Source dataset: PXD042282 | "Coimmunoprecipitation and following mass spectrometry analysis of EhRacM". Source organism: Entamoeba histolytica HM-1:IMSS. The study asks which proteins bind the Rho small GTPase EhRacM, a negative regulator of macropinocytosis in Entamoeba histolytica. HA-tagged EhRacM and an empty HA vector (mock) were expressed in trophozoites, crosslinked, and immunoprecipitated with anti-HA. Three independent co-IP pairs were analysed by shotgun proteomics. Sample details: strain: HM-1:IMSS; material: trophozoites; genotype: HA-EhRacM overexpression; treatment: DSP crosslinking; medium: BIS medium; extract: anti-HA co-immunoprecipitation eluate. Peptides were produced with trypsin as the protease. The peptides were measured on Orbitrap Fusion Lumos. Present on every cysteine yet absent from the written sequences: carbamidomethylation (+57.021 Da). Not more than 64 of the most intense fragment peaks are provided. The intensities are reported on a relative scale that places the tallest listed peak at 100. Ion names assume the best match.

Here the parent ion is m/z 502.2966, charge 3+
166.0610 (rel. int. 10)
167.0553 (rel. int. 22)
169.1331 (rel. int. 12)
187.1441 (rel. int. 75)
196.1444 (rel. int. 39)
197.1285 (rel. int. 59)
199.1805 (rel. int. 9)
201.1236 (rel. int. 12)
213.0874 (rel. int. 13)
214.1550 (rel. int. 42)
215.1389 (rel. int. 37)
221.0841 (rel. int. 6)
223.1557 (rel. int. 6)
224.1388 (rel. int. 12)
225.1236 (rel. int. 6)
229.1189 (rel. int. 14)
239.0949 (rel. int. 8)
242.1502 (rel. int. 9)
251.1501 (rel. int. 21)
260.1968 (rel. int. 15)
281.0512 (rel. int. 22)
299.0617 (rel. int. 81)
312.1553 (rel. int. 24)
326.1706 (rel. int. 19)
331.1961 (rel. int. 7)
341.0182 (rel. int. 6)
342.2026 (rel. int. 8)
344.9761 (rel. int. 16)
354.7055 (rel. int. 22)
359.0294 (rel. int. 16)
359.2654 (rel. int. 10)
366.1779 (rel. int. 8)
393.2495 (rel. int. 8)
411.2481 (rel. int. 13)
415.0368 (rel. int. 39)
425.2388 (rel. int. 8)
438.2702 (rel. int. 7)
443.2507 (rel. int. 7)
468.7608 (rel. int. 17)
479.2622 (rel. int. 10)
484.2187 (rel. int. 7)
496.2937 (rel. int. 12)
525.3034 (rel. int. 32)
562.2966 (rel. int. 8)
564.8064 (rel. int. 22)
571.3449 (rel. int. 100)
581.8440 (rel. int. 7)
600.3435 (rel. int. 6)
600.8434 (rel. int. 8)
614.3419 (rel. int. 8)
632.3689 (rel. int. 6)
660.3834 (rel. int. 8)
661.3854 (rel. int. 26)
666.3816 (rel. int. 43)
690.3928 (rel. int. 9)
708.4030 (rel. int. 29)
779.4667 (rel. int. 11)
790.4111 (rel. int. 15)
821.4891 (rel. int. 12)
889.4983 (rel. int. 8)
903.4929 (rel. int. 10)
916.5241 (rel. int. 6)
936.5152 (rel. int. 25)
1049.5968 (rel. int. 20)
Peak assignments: y2 +LK (260.1968), y3 +V (359.2654), y5 +PD (571.3449), y6 +H (708.4030), y6^2+ (354.7055), y7 +I (821.4891), y7^2+ (411.2481), y8 +D (936.5152), y8^2+ (468.7608), y9 +L (1049.5968), y9^2+ (525.3034), y10^2+ +L (581.8440), y11^2+ +T (632.3689), b2 +QI (242.1502), y6-H2O (690.3928), b2-H2O (224.1388), b2-NH3 (225.1236), b3-NH3 (326.1706), b4-H2O (438.2702), b6-H2O (666.3816), b7-H2O (779.4667), b8-H2O (916.5241), b10-H2O^2+ (564.8064), b11-H2O^2+ (614.3419), a2 (214.1550), parent-H2O^3+ (496.2937), internal-IT-CO (187.1441), internal-IT-H2O (197.1285), internal-LD-CO (201.1236), internal-PD (213.0874), internal-IT (215.1389), internal-IH-CO (223.1557), internal-LD (229.1189), internal-IH (251.1501), internal-PDV (312.1553), internal-LLD (342.2026), internal-DIH (366.1779), internal-PDVL (425.2388), internal-TLLD (443.2507), internal-LDIH (479.2622)
Best candidate: QITLLDIHPDVLK
Conf.: near certain, 99%
Modified residues: none
Formula: C69H117N17O20
Calculated mass: 1503.8661 Da
Bonds covered: 9 of 12
Measured neutral mass: 1503.868 Da